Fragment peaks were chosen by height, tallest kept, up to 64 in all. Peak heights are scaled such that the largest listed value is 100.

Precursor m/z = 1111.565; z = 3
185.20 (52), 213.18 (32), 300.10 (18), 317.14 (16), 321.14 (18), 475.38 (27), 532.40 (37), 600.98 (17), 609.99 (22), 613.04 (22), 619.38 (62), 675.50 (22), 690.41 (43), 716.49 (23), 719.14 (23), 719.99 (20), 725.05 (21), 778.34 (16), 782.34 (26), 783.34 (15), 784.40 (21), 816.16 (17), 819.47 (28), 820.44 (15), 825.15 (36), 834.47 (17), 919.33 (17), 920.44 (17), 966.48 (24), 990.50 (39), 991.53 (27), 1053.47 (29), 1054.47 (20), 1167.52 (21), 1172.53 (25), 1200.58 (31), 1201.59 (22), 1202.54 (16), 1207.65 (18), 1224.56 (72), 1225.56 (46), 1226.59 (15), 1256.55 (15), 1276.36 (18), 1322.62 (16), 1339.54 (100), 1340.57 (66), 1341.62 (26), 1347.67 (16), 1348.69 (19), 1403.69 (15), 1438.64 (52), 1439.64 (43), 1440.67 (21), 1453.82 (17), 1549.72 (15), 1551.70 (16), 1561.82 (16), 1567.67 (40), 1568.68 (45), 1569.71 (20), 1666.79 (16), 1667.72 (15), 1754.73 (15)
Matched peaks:
| m/z | ion |
|---|---|
| 475.38 | y4 |
| 532.40 | y5 +G |
| 619.38 | y6 +S |
| 690.41 | y7 +A |
| 819.47 | y8 +E |
| 966.48 | y9 +F |
| 1053.47 | y10 +S |
| 1167.52 | y11 +N |
| 1224.56 | y12 +G |
| 613.04 | y12^2 |
| 1339.54 | y13 +D |
| 1438.64 | y14 +V |
| 1567.67 | y15 +E |
| 784.40 | y15^2 |
| 1276.36 | y24^2 |
| 213.18 | b2 +LV |
| 300.10 | b3 +S |
| 782.34 | b8 |
| 919.33 | b9 +H |
| 990.50 | b10 +A |
| 1200.58 | b12 +PI |
| 600.98 | b12^2 |
| 1347.67 | b13 +F |
| 725.05 | b14^2 +T |
| 1549.72 | y15-18 |
| 1561.82 | b15-18 |
| 1348.69 | b26-18^2 |
| 185.20 | a2 |
| 825.15 | b16-18^2 or y16-18^2 |
| 1172.53 | y22^2 or a12 |
| 1207.65 | y23^2 or y12-17 |
| 1322.62 | y13-17 or b25^2 |
| 1551.70 | y30-18^2 or a15 |
| 1666.79 | y16 or b16 |
| 783.34 | b8 iso1 |
| 820.44 | y8 iso1 |
| 991.53 | b10 iso1 |
| 1054.47 | y10 iso1 |
| 1201.59 | b12 iso1 |
| 1225.56 | y12 iso1 |
| 1340.57 | y13 iso1 |
| 1439.64 | y14 iso1 |
| 1568.68 | y15 iso1 |
Peptide: LVSQTGPVHAPIFTMSVEVDGNSFEASGPSK[Label:13C(6)15N(2)]K[Label:13C(6)15N(2)]
Confidence: confident, 99%
Mods: a heavy SILAC label on K31 and a heavy SILAC label on K32; Elemental formula: C134[13C]12H230N34[15N]4O48S; Monoisotopic mass: 3331.6729 Da; Share of listed intensity explained: 78%; Stretches of unproven order: L1-V2, Q4-V8, P11-I12, M15-V17, P29-K32

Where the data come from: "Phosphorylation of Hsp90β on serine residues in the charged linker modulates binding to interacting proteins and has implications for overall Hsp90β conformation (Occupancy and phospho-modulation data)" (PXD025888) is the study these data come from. The sample comes from Homo sapiens. The instrument was Orbitrap Fusion. MS2 resolution: low (0.5 m/z tolerance).